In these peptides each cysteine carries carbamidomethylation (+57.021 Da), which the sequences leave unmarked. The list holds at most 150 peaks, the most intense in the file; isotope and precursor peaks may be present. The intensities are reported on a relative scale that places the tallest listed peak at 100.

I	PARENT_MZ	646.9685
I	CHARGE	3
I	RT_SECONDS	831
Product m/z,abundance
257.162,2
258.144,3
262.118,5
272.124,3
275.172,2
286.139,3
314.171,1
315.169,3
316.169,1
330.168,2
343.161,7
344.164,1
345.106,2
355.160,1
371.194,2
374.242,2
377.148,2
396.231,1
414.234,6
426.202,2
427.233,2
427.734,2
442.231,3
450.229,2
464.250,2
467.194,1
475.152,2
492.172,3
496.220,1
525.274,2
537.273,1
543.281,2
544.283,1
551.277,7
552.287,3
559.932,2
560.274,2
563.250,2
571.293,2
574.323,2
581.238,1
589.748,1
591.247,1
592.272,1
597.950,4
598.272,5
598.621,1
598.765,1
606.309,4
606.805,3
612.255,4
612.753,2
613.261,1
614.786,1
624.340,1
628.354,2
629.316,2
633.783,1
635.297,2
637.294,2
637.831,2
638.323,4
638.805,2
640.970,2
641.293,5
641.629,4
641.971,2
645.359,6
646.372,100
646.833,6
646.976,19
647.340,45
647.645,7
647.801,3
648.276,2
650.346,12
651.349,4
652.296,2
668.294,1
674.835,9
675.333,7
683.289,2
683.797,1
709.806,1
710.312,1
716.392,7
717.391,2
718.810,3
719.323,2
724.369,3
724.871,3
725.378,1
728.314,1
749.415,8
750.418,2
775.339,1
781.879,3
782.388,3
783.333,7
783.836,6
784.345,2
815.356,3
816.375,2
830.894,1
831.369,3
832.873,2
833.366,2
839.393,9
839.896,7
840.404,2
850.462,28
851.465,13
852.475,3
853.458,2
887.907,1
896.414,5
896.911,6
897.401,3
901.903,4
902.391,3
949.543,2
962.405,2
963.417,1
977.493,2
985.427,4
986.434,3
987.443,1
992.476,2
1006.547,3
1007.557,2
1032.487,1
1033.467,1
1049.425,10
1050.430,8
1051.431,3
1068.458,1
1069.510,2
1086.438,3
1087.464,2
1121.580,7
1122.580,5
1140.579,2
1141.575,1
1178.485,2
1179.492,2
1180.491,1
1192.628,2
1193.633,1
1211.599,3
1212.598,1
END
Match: FNDDVHAASEHAAAEVQK (confidence 99%)
PTMs: none
Formula: C82H123N25O30
Calculated monoisotopic mass: 1937.8868 Da
Mass error: -1.6 ppm
Explained intensity: 31%
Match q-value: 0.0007
From protein: Endonuclease MutS2 (mutS2, A0AAE6G1J7)
Observed mass: 1937.884 Da
Cleavage: one end was not made by the enzyme
Order not fixed by the main ion series: S9-E10, Q17-K18
Interpreted peaks:
- y2, 275.172
- y3, 374.242
- y5, 574.323
- y6, 645.359
- y7, 716.392
- y8, 853.458
- y8(2+), 427.233
- y10, 1069.510
- y11, 1140.579
- y12, 1211.599
- y12(2+), 606.309
- y13(2+), 674.835
- y14(2+), 724.369
- y15(2+), 781.879
- y16(2+), 839.393
- y16(3+), 559.932
- y17(2+), 896.414
- y17(3+), 597.950
- b2, 262.118
- b3, 377.148
- b4, 492.172
- b5, 591.247
- b6, 728.314
- b10, 1086.438
- b11(2+), 612.255
- b13(2+), 683.289
- b14(2+), 718.810
- b15(2+), 783.333
- b16(2+), 832.873
- y2-H2O, 257.162
- y2-NH3, 258.144
- y6-H2O(2+), 314.171
- y16-NH3(2+), 830.894
- b4-NH3, 475.152
- b10-H2O, 1068.458
- b14-H2O(2+), 709.806
- b14-NH3(2+), 710.312
- b17-H2O(2+), 887.907
- p-H2O(3+), 640.970
- p-NH3(3+), 641.293
- int(AAE), 272.124
- int(AAAE), 343.161
- int(NDD), 345.106
- int(AAEV), 371.194
- int(AAAE) 13C, 344.164
- y8(2+) 13C, 427.734
- y12(2+) 13C, 606.805
- b11(2+) 13C, 612.753
- p-NH3(3+) 13C, 641.629
- y13(2+) 13C, 675.333
- b13(2+) 13C, 683.797
- y7 13C, 717.391
- y14(2+) 13C, 724.871
- y14(2+) 13C2, 725.378
- b15(2+) 13C, 783.836
- y16(2+) 13C, 839.896
- y16(2+) 13C2, 840.404
- y17(2+) 13C, 896.911
- y11 13C, 1141.575
- y12 13C, 1212.598

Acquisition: organism=Myxococcus xanthus. Experimental condition: material: cells; treatment: biotin 100 µM and cephalexin 35 µg/ml; time: 4 h; medium: 1% CTT liquid medium; extract: streptavidin enrichment of biotinylated proteins, on-bead tryptic digest. The enzyme used for digestion was trypsin. Instrument: Orbitrap Exploris 480, HCD.